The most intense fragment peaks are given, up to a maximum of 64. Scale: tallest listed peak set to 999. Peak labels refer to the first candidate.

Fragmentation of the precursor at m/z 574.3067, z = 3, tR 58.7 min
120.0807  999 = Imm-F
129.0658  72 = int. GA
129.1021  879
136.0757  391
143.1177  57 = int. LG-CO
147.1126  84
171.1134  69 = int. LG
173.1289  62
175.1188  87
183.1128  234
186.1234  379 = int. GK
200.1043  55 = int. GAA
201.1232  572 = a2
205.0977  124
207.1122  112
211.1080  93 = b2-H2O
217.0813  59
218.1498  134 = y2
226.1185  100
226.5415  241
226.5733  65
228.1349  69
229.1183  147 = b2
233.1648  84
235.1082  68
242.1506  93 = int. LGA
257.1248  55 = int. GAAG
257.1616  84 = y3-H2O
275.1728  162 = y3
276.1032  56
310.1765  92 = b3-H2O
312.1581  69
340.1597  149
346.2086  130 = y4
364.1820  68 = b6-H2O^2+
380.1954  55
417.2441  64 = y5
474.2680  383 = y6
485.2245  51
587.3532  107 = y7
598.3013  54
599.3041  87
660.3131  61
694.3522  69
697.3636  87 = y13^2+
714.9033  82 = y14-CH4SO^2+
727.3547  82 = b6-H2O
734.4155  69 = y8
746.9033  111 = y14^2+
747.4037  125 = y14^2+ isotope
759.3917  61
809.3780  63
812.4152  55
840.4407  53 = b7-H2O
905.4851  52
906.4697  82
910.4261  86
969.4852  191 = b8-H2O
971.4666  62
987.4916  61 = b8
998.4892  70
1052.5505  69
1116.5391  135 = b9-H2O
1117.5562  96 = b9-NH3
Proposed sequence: EVVM[Oxidation]NRLEFLGAAGKA [0.99]
Mods: oxidation on M4; Chemical formula: C75H125N21O23S; Mass error: +0.3 ppm; Matched intensity: 56%; Source protein: Fructose-1,6-bisphosphate aldolase, class II (fba, A0ABX5QPG2); Protein positions: 296-311; Taxon: Fervidobacterium changbaicum; Neutral mass: 1719.898 Da; Order not fixed by the main ion series: E1-V2, M4-E8, K15-A16

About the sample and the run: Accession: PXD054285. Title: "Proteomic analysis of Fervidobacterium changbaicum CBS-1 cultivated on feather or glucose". Sample from Fervidobacterium changbaicum. Comparative shotgun proteomics of the thermophilic bacterium Fervidobacterium changbaicum CBS-1 grown anaerobically on chicken feather or glucose as sole carbon source. Cellular proteome and exoproteome were analysed to find enzymes involved in feather keratin degradation. The sample: strain: CBS-1; genome: CP026721. Protein digestion was performed with trypsin. The data come from Orbitrap Exploris 480.